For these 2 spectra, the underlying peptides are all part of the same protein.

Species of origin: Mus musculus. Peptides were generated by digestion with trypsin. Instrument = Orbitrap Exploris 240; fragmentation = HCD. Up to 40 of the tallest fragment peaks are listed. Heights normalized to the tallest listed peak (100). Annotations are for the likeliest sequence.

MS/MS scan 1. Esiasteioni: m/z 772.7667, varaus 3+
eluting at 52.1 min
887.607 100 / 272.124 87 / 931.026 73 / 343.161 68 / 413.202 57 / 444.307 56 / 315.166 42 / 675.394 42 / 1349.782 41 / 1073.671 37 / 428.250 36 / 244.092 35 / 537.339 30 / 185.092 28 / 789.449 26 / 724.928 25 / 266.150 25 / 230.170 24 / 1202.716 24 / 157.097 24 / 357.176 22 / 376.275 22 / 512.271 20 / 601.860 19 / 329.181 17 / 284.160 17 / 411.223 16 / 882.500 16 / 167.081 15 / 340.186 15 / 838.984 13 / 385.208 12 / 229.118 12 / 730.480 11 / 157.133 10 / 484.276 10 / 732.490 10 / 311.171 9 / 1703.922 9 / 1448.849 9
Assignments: 376.275 = y1 | 887.607 = y4 | 444.307 = y4^2+ | 1073.671 = y6 | 537.339 = y6^2+ | 1202.716 = y7 | 601.860 = y7^2+ | 1349.782 = y8 | 675.394 = y8^2+ | 1448.849 = y9 | 724.928 = y9^2+ | 789.449 = y10^2+ | 838.984 = y11^2+ | 882.500 = y12^2+ | 931.026 = y13^2+ | 157.097 = b2 | 272.124 = b3 | 343.161 = b4 | 315.166 = a4 | 167.081 = internal PS-H2O | 185.092 = internal PS | 229.118 = internal VE | 244.092 = internal GDA | 266.150 = internal PSV-H2O | 284.160 = internal PSV | 357.176 = internal GDAI | 413.202 = internal PSVE | 512.271 = internal PSVEV | 230.170 = intact tag
Candidate: VGDAIPSVEVFEGEPGK(+229.16)K(+229.16) (confidence 0.99)

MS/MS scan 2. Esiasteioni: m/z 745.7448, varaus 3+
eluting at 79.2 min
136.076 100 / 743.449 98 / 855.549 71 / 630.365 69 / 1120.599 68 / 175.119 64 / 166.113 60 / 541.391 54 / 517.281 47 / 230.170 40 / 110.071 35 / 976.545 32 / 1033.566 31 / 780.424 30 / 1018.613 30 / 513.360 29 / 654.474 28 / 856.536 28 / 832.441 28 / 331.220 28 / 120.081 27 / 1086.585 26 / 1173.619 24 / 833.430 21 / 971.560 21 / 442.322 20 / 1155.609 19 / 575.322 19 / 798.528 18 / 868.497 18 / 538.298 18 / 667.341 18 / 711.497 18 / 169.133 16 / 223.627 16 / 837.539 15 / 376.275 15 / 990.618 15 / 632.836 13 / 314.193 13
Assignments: 175.119 = y1 | 331.220 = y2 | 166.113 = y2^2+ | 223.627 = y3^2+ | 575.322 = y10^2+ | 632.836 = y11^2+ | 517.281 = b3 | 630.365 = b4 | 743.449 = b5 | 856.536 = b6 | 971.560 = b7 | 1086.585 = b8 | 1173.619 = b9 | 314.193 = y2-NH3 | 832.441 = y7-H2O | 833.430 = y7-NH3 | 1155.609 = b9-H2O | 120.081 = imm F | 230.170 = intact tag
Candidate: (+229.16)-ATDLLLDDSLVSLFGN(+0.98)RR (confidence 0.99)

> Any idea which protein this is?
Peroxiredoxin-5, mitochondrial (Prdx5, P99029).

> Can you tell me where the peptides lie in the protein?
VGDAIPSVEVFEGEPGKK (54-71), ATDLLLDDSLVSLFGNRR (156-173).

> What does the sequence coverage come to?
They account for 36 of the protein's 210 residues (17%).